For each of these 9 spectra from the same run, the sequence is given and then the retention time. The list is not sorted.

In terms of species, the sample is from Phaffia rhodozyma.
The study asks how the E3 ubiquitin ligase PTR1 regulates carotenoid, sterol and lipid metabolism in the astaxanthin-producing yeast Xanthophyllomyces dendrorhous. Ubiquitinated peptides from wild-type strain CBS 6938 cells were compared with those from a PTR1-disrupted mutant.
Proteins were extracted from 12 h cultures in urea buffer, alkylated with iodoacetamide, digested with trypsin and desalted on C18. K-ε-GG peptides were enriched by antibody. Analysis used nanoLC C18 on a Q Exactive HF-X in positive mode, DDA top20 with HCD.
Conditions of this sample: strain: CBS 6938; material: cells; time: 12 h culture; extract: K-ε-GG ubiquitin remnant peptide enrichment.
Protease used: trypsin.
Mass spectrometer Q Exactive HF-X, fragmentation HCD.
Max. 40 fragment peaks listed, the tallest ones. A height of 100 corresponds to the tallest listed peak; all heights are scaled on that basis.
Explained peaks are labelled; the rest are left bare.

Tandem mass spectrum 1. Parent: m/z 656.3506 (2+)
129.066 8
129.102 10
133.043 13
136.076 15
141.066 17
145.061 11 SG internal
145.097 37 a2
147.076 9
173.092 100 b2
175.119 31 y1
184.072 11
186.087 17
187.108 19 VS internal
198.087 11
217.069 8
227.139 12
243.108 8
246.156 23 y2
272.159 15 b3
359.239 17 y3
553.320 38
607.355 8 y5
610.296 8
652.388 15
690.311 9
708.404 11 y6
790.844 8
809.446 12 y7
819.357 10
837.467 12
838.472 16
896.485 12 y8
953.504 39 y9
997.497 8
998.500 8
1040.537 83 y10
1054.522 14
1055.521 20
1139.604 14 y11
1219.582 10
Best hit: TAVSGSTTTFLAR
Match confidence: 0.99
Likely co-fragmented peptide: GGAGSGGGSC[Carbamidomethyl]YGC[Carbamidomethyl]GQVGHLAR [z=3] - 186.09 b3, 243.11 b4, 553.32 y5, 652.39 y6, 837.47 y8, 997.50 y9, 1054.52 y10
Retention time: 53.0 min

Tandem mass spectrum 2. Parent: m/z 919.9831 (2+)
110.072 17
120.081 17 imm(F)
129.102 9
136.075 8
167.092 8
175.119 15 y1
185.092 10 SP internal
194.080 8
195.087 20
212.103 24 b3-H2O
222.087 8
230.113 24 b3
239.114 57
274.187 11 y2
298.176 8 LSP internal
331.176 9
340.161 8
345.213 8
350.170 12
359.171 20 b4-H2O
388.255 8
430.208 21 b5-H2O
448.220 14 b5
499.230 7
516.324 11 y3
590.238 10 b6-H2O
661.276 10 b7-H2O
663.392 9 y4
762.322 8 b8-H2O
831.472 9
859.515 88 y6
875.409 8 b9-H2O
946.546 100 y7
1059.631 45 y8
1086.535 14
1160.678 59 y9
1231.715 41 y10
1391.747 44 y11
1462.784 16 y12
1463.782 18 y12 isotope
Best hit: GATFAC[Carbamidomethyl]ATLSPVFK[GG]VR
Match confidence: 0.99
Retention time: 82.4 min

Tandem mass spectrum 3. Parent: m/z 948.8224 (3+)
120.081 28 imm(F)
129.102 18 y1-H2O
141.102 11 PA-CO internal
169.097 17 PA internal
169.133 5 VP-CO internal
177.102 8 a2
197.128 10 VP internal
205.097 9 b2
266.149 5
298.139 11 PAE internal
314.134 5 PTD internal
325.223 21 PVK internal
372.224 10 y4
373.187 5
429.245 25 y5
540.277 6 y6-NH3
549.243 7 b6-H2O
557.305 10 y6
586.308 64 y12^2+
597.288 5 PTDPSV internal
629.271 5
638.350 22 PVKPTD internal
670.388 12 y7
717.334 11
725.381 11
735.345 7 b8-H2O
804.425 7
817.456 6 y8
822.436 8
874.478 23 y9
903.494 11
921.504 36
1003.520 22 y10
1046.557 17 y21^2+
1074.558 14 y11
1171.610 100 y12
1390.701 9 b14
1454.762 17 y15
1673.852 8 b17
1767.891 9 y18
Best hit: GFFGSASVPVKPTDPSVPAEGFLQGPGAK
Match confidence: 0.99
Retention time: 85.2 min

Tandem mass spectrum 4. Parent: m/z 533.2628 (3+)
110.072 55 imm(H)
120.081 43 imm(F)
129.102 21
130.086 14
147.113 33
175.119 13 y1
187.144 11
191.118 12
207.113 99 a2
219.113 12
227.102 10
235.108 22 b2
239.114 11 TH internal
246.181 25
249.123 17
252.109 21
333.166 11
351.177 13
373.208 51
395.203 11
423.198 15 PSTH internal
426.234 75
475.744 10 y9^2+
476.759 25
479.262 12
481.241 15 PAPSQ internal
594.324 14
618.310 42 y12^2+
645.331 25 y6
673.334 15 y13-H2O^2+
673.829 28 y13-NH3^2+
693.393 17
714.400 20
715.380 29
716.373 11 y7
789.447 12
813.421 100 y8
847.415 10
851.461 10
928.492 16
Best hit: SFQPSTHPAPSQSAR
Match confidence: 0.99
Retention time: 23.0 min

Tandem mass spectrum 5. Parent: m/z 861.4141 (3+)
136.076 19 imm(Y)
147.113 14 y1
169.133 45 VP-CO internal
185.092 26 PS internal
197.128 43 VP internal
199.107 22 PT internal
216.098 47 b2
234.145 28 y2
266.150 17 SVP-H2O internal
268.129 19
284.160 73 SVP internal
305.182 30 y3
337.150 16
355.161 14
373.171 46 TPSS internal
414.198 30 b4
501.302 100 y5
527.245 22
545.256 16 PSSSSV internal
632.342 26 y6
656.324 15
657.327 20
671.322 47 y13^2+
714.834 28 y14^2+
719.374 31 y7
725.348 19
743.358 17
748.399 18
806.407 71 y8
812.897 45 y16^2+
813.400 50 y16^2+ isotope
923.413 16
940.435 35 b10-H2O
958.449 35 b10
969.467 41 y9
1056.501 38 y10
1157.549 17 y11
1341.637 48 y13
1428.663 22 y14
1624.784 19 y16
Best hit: TNPTPSSSSVPVSPSTSYSSMPVASK
Match confidence: 0.99
Retention time: 63.0 min

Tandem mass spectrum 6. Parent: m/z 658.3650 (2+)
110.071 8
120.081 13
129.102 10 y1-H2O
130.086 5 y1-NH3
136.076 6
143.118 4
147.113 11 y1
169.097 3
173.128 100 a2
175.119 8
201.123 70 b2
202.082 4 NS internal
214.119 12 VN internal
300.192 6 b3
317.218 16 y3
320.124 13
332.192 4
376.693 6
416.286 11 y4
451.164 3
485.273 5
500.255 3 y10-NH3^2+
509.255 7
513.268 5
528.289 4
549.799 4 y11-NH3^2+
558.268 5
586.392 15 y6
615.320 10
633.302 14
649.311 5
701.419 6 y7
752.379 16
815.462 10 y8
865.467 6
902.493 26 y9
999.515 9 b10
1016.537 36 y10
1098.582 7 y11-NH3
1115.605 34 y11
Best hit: TVVNSNDGLVGLK
Match confidence: 0.99
Retention time: 56.1 min

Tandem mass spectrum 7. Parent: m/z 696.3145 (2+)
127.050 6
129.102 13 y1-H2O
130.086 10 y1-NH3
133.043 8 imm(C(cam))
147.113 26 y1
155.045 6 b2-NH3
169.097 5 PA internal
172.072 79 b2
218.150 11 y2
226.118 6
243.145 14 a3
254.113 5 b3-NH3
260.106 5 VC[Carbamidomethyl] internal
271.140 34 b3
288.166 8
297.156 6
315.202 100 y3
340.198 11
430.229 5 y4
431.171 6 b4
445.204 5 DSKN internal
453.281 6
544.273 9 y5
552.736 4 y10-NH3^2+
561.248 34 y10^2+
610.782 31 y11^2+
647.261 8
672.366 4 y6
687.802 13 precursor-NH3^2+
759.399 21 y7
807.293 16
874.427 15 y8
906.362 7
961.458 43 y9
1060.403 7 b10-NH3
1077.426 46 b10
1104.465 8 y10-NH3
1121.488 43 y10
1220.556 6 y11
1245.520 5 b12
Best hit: GNVC[Carbamidomethyl]SDSKNDPAK
Match confidence: 0.99
Retention time: 7.3 min

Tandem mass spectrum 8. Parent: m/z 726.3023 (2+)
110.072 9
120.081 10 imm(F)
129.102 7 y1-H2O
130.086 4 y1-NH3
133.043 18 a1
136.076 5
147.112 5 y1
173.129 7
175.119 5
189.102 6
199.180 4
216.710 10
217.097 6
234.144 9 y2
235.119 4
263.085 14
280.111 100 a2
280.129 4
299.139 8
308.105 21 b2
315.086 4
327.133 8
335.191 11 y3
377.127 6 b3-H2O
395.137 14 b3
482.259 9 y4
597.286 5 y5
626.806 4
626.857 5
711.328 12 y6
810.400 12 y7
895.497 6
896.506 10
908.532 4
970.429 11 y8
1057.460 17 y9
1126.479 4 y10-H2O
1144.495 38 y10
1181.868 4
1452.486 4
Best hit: C[Carbamidomethyl]FSSC[Carbamidomethyl]VNDFTSK
Match confidence: 0.99
Retention time: 57.8 min

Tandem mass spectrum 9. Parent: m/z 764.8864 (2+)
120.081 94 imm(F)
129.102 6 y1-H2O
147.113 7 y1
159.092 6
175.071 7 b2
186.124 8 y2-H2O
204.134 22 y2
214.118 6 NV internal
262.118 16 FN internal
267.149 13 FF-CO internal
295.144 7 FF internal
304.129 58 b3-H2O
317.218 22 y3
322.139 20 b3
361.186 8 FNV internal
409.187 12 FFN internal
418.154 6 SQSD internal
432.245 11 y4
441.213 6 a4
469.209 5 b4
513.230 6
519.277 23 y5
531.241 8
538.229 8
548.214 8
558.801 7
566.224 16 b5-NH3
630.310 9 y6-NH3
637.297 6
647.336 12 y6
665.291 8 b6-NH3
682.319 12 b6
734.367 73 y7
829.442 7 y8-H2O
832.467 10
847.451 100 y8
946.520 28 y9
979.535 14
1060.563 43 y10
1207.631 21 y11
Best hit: SSFFNVLSQSDLGK
Match confidence: 0.99
Retention time: 86.2 min